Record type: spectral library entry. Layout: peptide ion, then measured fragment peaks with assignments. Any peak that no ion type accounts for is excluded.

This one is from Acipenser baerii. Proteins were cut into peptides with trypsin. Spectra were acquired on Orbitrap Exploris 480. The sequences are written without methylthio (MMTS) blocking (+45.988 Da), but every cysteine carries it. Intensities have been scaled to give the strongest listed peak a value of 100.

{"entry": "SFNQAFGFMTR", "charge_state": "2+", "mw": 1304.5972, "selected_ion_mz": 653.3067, "peaks": [[101.071,12,"immonium Q"],[104.053,3,"immonium M"],[120.081,29,"immonium F"],[175.119,19,"y1"],[207.113,61,"a2"],[235.107,16,"b2"],[243.109,21,"int(NQ)"],[259.142,6,"y2-NH3"],[262.119,4,"int(FN)"],[276.168,5,"y2"],[314.147,6,"int(NQA)"],[352.165,4,"int(FGF)"],[390.180,5,"y3-NH3"],[407.207,11,"y3"],[477.211,5,"b4"],[548.244,6,"b5"],[554.276,8,"y4"],[611.298,61,"y5"],[758.367,100,"y6"],[829.402,84,"y7"],[957.458,37,"y8"],[1054.481,11,"y9-NH3"],[1071.505,42,"y9"]]}
Reliability: high

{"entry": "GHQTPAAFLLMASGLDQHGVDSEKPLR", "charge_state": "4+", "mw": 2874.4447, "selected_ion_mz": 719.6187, "peaks": [[101.071,3,"immonium Q"],[104.053,10,"immonium M"],[110.071,6,"immonium H"],[120.081,41,"immonium F"],[195.088,6,"b2"],[323.149,3,"b3"],[385.254,17,"y3"],[424.195,8,"b4"],[513.349,11,"y4"],[592.286,5,"b6"],[633.332,4,"y11++"],[645.307,6,"b7-H2O"],[663.321,26,"b7"],[729.428,21,"y6"],[782.395,3,"a8"],[792.378,7,"b8-H2O"],[810.391,82,"b8"],[844.449,15,"y7"],[905.467,10,"b9-H2O"],[923.474,77,"b9"],[943.521,5,"y8"],[968.494,5,"y18-NH3++"],[1000.543,39,"y9"],[1036.562,22,"b10"],[1137.601,34,"y10"],[1248.642,14,"y11-NH3"],[1265.673,7,"y11"],[1380.685,14,"y12"],[1493.775,8,"y13"],[1550.794,34,"y14"],[1637.825,72,"y15"],[1691.853,14,"y16-NH3"],[1708.862,88,"y16"],[1821.887,15,"y17-H2O"],[1839.905,100,"y17"],[1952.983,41,"y18"],[2066.055,10,"y19"]]}
Reliability: fairly high

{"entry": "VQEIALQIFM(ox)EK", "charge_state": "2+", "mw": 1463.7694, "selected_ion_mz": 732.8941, "peaks": [[102.054,28,"immonium E"],[120.081,62,"immonium F"],[129.101,32,"y1-H2O"],[211.108,31,"b2-NH3"],[228.134,100,"b2"],[276.160,13,"y2"],[313.189,20,"int(ALQ)"],[357.178,56,"b3"],[506.261,23,"y4-CH4SO"],[570.256,35,"y4"],[683.340,22,"y5"],[811.413,23,"y6"],[924.490,20,"y7"],[995.523,38,"y8"],[1237.639,29,"y10"]]}
Reliability: high

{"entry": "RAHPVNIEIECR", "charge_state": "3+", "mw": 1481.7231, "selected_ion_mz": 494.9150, "peaks": [[102.055,8,"immonium E"],[175.118,13,"y1"],[307.089,4,"y2-NH3"],[311.172,9,"int(PVN)"],[365.207,99,"b3"],[394.730,4,"b7++"],[424.257,4,"int(PVNI)"],[453.161,9,"y3"],[462.257,12,"b4"],[533.331,100,"a5"],[561.330,8,"b5"],[566.243,29,"y4"],[675.367,56,"b6"],[695.284,41,"y5"],[808.373,21,"y6"],[905.394,10,"y7-NH3"],[922.410,65,"y7"]]}
Reliability: high

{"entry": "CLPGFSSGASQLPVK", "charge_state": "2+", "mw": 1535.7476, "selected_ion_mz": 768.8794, "peaks": [[120.081,15,"immonium F"],[127.087,1,"int(PG-CO)"],[129.102,7,"y1-H2O"],[147.113,3,"y1"],[155.081,6,"int(PG)"],[339.203,1,"int(QLP)"],[343.234,10,"y3"],[389.183,3,"int(PGFS)"],[456.317,2,"y4"],[628.838,2,"y13-H2O++"],[629.334,4,"y13-H2O++ isotope"],[671.407,4,"y6"],[799.468,7,"y8"],[886.500,10,"y9"],[973.529,15,"y10"],[1120.605,6,"y11"],[1177.622,10,"y12"],[1274.675,100,"y13"]]}
Reliability: high

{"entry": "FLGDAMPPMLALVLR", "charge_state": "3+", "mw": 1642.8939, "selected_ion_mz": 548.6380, "peaks": [[104.053,17,"immonium M"],[120.081,41,"immonium F"],[175.119,20,"y1"],[195.115,2,"int(PP)"],[201.106,5,"int(MP-CO)"],[229.100,6,"int(MP)"],[233.165,30,"a2"],[244.092,16,"int(GDA)"],[261.159,9,"b2"],[286.140,3,"int(LGD)"],[288.203,9,"y2"],[326.154,8,"int(MPP)"],[387.272,18,"y3"],[415.199,4,"b4-H2O"],[433.206,6,"b4"],[439.238,7,"int(PPML)"],[500.356,33,"y4"],[571.392,64,"y5"],[635.286,33,"b6"],[684.476,63,"y6"],[732.339,9,"b7"],[815.518,30,"y7"],[912.570,69,"y8"],[960.432,8,"b9"],[1009.624,100,"y9"]]}
Reliability: high